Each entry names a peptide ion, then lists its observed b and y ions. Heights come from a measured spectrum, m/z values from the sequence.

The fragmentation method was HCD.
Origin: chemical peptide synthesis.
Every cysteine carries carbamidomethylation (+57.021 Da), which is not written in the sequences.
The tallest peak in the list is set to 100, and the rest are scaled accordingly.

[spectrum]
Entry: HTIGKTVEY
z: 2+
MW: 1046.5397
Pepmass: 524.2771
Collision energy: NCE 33
|ProductMz|Abundance|Annotation|
|---|---|---|
|182.081|47|y1|
|239.114|100|b2|
|269.161|3|b5++|
|311.124|16|y2|
|319.685|8|b6++|
|352.198|20|b3|
|369.219|12|b7++|
|409.219|16|b4|
|410.192|1|y3|
|433.740|37|b8++|
|537.314|22|b5|
|638.362|11|b6|
|639.335|8|y5|
|696.356|21|y6|
|737.430|13|b7|
|809.440|26|y7|
|866.473|9|b8|
|910.488|21|y8|

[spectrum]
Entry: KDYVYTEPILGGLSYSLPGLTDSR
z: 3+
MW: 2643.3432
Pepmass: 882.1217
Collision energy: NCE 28
|ProductMz|Abundance|Annotation|
|---|---|---|
|175.119|2|y1|
|244.129|1|b2|
|262.151|14|y2|
|373.196|17|y7++|
|377.178|2|y3|
|407.193|2|b3|
|429.738|3|y8++|
|478.226|6|y4|
|498.737|2|b8++|
|506.261|7|b4|
|591.310|2|y5|
|611.821|2|b10++|
|640.332|3|b11++|
|648.331|6|y6|
|654.843|1|y12++|
|668.843|7|b12++|
|669.324|9|b5|
|725.385|3|b13++|
|745.384|100|y7|
|768.901|5|b14++|
|770.372|3|b6|
|858.468|12|y8|
|873.475|4|y17++|
|893.949|2|b16++|
|899.415|15|b7|
|945.500|26|y9|
|950.491|1|b17++|
|1108.563|13|y10|
|1109.551|17|b9|
|1195.595|18|y11|
|1222.635|8|b10|
|1279.657|3|b11|
|1336.678|11|b12|
|1365.701|2|y13|
|1422.722|4|y14|
|1449.762|5|b13|
|1536.794|3|b14|
|1899.974|1|b17|

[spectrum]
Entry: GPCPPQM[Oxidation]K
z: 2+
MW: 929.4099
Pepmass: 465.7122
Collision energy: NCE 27
|ProductMz|Abundance|Annotation|
|---|---|---|
|147.113|10|y1|
|155.081|10|b2|
|315.112|58|b3|
|388.675|10|y6++|
|437.202|7|y7++|
|519.260|10|y4|
|616.312|100|y5|
|776.343|10|y6|

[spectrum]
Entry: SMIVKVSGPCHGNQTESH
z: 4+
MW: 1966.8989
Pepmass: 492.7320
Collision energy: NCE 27
|ProductMz|Abundance|Annotation|
|---|---|---|
|156.077|25|y1|
|219.080|34|b2|
|243.109|16|y2|
|332.164|4|b3|
|455.194|4|y8++|
|473.199|8|y4|
|513.232|55|y14+++|
|535.209|2|y9++|
|546.255|44|y15+++|
|583.736|13|y10++|
|583.949|100|y16+++|
|612.247|29|y11++|
|627.630|16|y17+++|
|655.763|60|y12++|
|705.297|64|y13++|
|715.301|3|y6|
|769.344|56|y14++|
|772.322|14|y7|
|818.878|8|y15++|
|909.381|4|y8|

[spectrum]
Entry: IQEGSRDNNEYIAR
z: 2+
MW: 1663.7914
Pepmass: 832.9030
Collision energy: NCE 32
|ProductMz|Abundance|Annotation|
|---|---|---|
|175.119|100|y1|
|242.150|42|b2|
|246.156|29|y2|
|522.303|43|y4|
|572.255|33|b10++|
|647.810|63|y11++|
|653.787|18|b11++|
|712.332|20|y12++|
|786.374|38|b7|
|879.432|49|y7|
|994.459|23|y8|
|1143.503|30|b10|
|1306.566|22|b11|
|1490.687|24|b13|

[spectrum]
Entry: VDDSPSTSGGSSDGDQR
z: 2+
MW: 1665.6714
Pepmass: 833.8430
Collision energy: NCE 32
|ProductMz|Abundance|Annotation|
|---|---|---|
|175.119|10|y1|
|215.103|22|b2|
|303.178|100|y2|
|330.130|26|b3|
|417.162|23|b4|
|475.226|41|y4|
|514.214|3|b5|
|590.253|8|y5|
|601.246|3|b6|
|625.766|79|y13++|
|669.282|14|y14++|
|677.285|14|y6|
|764.317|16|y7|
|821.338|29|y8|
|878.360|78|y9|
|965.392|76|y10|
|1066.440|42|y11|
|1153.472|40|y12|
|1250.524|82|y13|
|1337.556|6|y14|
|1452.583|3|y15|
|1567.610|3|y16|

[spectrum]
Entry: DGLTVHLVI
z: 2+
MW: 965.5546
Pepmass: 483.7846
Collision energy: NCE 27
|ProductMz|Abundance|Annotation|
|---|---|---|
|132.102|100|y1|
|173.056|22|b2|
|286.140|32|b3|
|481.313|23|y4|
|623.315|36|b6|
|681.429|61|y6|
|736.399|92|b7|
|835.467|57|b8|

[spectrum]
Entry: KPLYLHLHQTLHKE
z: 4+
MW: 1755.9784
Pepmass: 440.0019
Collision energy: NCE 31
|ProductMz|Abundance|Annotation|
|---|---|---|
|148.060|28|y1|
|207.111|7|y3++|
|226.155|6|b2|
|263.653|3|y4++|
|276.155|100|y2|
|314.177|2|y5++|
|334.868|9|b8+++|
|339.239|8|b3|
|376.726|6|b6++|
|377.554|4|b9+++|
|378.206|2|y6++|
|381.540|4|y9+++|
|413.214|75|y3|
|446.735|32|y7++|
|473.589|4|y11+++|
|494.617|22|b12+++|
|501.798|19|b8++|
|502.302|30|b4|
|503.277|17|y8++|
|511.284|4|y12+++|
|526.298|19|y4|
|537.316|3|b13+++|
|543.635|53|y13+++|
|565.827|8|b9++|
|571.807|58|y9++|
|615.386|13|b5|
|627.346|34|y5|
|628.349|50|y10++|
|672.893|2|b11++|
|709.881|84|y11++|
|741.422|5|b12++|
|752.445|8|b6|
|755.405|20|y6|
|766.423|58|y12++|
|865.529|10|b7|
|892.464|36|y7|
|1005.548|16|y8|
|1142.607|5|y9|

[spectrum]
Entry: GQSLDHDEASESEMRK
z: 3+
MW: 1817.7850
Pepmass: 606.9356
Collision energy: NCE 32
|ProductMz|Abundance|Annotation|
|---|---|---|
|147.113|14|y1|
|186.087|44|b2|
|325.668|12|y5++|
|434.254|10|y3|
|563.297|11|y4|
|591.259|9|y10++|
|650.329|39|y5|
|659.788|30|y11++|
|717.302|22|y12++|
|753.316|10|b7|
|773.844|17|y13++|
|779.372|18|y6|
|817.360|100|y14++|
|866.404|16|y7|
|953.396|9|b9|
|1066.483|10|y9|
|1181.510|9|y10|

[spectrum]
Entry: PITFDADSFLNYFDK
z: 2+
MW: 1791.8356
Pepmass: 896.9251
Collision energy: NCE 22
|ProductMz|Abundance|Annotation|
|---|---|---|
|147.113|16|y1|
|211.144|100|b2|
|262.140|12|y2|
|312.192|59|b3|
|409.208|35|y3|
|572.271|21|y4|
|574.287|47|b5|
|686.314|26|y5|
|760.351|40|b7|
|799.398|21|y6|
|946.467|16|y7|
|1033.499|35|y8|
|1148.526|21|y9|
|1219.563|40|y10|
|1334.590|33|y11|
|1481.658|41|y12|
|1582.706|61|y13|

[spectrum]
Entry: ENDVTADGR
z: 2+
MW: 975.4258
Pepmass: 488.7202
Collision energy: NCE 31
|ProductMz|Abundance|Annotation|
|---|---|---|
|175.119|13|y1|
|232.140|39|y2|
|244.093|70|b2|
|347.167|8|y3|
|359.120|64|b3|
|418.204|32|y4|
|519.252|100|y5|
|618.321|11|y6|
|733.348|24|y7|

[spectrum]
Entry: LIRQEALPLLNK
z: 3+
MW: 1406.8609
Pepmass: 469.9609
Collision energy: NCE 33
|ProductMz|Abundance|Annotation|
|---|---|---|
|147.113|7|y1|
|227.175|5|b2|
|256.171|1|b4++|
|261.156|28|y2|
|292.692|42|y5++|
|320.692|9|b5++|
|349.234|1|y6++|
|356.211|10|b6++|
|374.240|29|y3|
|383.277|4|b3|
|461.279|1|b8++|
|487.324|18|y4|
|511.335|4|b4|
|584.377|91|y5|
|591.354|6|y10++|
|640.378|43|b5|
|647.896|4|y11++|
|697.461|5|y6|
|711.415|100|b6|
|768.498|1|y7|
|824.499|21|b7|
|921.552|2|b8|
|1034.636|1|b9|

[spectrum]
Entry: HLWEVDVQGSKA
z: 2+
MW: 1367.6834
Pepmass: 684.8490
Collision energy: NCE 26
|ProductMz|Abundance|Annotation|
|---|---|---|
|218.150|5|y2|
|251.150|73|b2|
|305.182|3|y3|
|362.203|6|y4|
|437.230|9|b3|
|490.262|4|y5|
|532.762|3|b9++|
|566.272|7|b4|
|589.330|12|y6|
|665.341|5|b5|
|704.357|5|y7|
|780.367|10|b6|
|803.426|10|y8|
|879.436|8|b7|
|932.468|21|y9|
|1007.495|11|b8|
|1064.516|6|b9|
|1118.548|100|y10|
|1151.548|9|b10|
|1231.632|16|y11|